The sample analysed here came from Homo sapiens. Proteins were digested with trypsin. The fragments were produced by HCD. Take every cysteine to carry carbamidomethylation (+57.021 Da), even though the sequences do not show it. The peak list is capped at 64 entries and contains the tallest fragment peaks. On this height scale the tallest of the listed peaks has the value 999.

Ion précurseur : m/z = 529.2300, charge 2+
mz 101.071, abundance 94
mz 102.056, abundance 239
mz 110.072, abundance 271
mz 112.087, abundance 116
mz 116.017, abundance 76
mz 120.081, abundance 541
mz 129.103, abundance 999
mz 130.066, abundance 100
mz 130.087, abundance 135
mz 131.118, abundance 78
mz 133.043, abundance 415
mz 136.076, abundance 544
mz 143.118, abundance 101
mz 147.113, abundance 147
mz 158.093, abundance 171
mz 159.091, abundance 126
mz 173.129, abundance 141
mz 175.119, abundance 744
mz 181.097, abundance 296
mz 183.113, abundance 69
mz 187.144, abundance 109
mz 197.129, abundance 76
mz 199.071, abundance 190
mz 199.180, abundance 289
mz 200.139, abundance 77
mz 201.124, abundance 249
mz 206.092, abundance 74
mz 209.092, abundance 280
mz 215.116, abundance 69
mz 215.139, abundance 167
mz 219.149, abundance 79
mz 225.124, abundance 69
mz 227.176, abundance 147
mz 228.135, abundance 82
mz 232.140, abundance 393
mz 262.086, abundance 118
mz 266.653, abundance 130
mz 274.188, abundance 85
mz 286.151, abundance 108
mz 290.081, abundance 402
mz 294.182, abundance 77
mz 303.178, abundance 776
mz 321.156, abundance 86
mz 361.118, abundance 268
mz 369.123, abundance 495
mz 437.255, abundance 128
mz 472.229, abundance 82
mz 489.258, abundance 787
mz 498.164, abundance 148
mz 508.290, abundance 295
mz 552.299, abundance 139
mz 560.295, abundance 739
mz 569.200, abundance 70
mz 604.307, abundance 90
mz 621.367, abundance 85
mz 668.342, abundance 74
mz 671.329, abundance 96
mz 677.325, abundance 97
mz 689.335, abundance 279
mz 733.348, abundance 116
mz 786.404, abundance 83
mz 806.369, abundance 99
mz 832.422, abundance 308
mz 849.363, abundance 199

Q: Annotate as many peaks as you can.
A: imm Q = 101.071 | imm E = 102.056 | imm R-NH3 = 112.087 | imm C(cam) = 133.043 | y1-NH3 = 158.093 | imm W = 159.091 | y1 = 175.119 | a2 = 181.097 | b2 = 209.092 | y2-NH3 = 215.116 | y2 = 232.140 | internal-CE-CO = 262.086 | y3-NH3 = 286.151 | internal-CE = 290.081 | y3 = 303.178 | internal-CEA = 361.118 | b3 = 369.123 | y4-NH3 = 472.229 | y4 = 489.258 | b4 = 498.164 | y5 = 560.295 | b5 = 569.200 | y6-H2O = 671.329 | y6 = 689.335 | y7 = 849.363

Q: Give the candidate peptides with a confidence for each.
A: (-17.03)-QPCEAWAGR
Estimated confidence: 99%

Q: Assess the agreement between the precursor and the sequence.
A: The mass error is +0.7 ppm, as the calculated m/z is 529.2296.

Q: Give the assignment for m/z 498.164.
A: m/z 498.164 is assigned as b4, that is, the first 4 residues (QPCE), charge 1+.

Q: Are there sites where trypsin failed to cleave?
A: No missed cleavages.

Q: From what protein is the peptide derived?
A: Interferon-induced GTP-binding protein Mx2 (MX2, P20592), residues 162 to 170.